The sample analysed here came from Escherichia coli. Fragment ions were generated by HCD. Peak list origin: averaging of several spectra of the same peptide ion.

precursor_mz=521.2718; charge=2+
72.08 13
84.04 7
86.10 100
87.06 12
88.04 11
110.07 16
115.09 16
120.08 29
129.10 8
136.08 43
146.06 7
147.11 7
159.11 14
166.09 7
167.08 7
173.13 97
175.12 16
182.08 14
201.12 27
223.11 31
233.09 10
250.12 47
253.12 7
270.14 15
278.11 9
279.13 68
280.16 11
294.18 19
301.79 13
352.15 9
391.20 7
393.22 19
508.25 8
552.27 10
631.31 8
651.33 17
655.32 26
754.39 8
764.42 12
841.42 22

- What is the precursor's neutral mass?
  1040.529 Da, found by subtracting 1.00728 from the m/z and multiplying the difference by 2.

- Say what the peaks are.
  175.12 y1; 393.22 y3; 508.25 y4; 655.32 y5; 754.39 y6; 841.42 y7; 201.12 b2; 270.14 b3-H2O; 631.31 b6-H2O; 173.13 a2; 72.08 immonium V; 86.10 immonium L/I; 88.04 immonium D; 120.08 immonium F

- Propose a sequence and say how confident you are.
    SLSVFDAFR - 0.99

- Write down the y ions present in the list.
  y1, y3, y4, y5, y6 and y7.

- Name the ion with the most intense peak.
  mz=86.10; ion=immonium L/I; description=the immonium ion of leucine or isoleucine